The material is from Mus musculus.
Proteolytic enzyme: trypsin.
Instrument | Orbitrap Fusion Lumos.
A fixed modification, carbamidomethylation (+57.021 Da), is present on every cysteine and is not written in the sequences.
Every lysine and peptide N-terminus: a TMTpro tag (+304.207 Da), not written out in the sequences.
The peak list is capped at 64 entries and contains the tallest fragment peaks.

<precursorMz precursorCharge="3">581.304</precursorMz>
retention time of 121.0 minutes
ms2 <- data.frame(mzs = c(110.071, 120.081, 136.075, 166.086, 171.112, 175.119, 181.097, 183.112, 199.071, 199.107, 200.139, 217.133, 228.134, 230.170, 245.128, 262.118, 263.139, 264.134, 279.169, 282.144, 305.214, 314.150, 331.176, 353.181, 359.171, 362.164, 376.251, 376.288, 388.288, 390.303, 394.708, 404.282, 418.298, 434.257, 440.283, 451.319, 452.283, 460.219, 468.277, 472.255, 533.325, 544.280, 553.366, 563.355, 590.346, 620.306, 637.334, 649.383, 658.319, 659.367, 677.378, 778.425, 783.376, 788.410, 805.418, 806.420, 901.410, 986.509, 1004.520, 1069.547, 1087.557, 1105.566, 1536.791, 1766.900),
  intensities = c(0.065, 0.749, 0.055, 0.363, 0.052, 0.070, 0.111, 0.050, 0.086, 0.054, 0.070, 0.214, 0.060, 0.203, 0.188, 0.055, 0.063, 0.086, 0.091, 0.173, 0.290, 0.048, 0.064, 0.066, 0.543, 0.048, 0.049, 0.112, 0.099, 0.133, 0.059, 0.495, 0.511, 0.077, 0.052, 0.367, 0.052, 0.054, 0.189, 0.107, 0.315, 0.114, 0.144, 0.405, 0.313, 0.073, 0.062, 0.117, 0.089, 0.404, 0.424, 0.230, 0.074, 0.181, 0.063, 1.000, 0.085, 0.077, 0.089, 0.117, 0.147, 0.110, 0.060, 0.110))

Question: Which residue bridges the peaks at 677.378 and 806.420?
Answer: The distance between the peaks is 129.042, which fits the residue mass of glutamate (E), 129.043.

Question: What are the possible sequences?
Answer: VEGSEPTTPFNLF (confidence 99%)

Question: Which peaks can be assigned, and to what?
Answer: [(120.081, "imm F"), (166.086, "y1"), (171.112, "PT-CO internal"), (181.097, "PT-H2O internal"), (199.107, "PT internal"), (200.139, "NL-CO internal"), (217.133, "PF-CO internal"), (228.134, "NL internal"), (245.128, "PF internal"), (262.118, "FN internal"), (279.169, "y2"), (305.214, "whole tag"), (359.171, "PFN internal"), (376.288, "a1"), (404.282, "b1"), (460.219, "TPFN internal"), (472.255, "PFNL internal"), (533.325, "b2"), (544.280, "PTTPF internal"), (590.346, "b3"), (620.306, "y5-NH3"), (637.334, "y5"), (649.383, "a4"), (658.319, "PTTPFN internal"), (659.367, "b4-H2O"), (677.378, "b4"), (778.425, "a5"), (788.410, "b5-H2O"), (806.420, "b5"), (986.509, "b7-H2O"), (1004.520, "b7"), (1087.557, "b8-H2O"), (1105.566, "b8")]

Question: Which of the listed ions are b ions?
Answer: b1, b2, b3, b4, b5, b7 and b8.